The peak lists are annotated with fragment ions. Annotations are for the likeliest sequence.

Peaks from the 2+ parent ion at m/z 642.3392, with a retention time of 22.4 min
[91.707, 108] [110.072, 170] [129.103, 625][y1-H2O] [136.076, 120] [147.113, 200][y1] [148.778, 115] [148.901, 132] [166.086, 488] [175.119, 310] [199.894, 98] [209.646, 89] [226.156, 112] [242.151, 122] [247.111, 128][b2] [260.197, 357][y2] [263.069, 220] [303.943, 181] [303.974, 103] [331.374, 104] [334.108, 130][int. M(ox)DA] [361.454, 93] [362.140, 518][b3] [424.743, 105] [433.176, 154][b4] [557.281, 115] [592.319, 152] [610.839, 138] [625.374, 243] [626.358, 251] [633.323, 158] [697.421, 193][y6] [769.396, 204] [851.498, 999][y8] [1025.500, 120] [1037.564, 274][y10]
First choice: VM(ox)DAPGPPKDLK
Reliability: 0.99
Elemental formula: C56H94N14O18S
Calculated mass: 1282.6591 Da
Matched intensity: 47%
Source protein: Titin (Ttn, A2ASS6)
Position in protein: 17697-17708
Organism: Mus musculus
Precursor neutral mass: 1282.664 Da
Order taken from the database: V1-M2, P5-G6, P7-D10

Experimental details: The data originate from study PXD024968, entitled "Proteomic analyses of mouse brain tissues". The sample was prepared from Mus musculus. Digestion: trypsin. How were the spectra acquired? On Q Exactive HF, using HCD.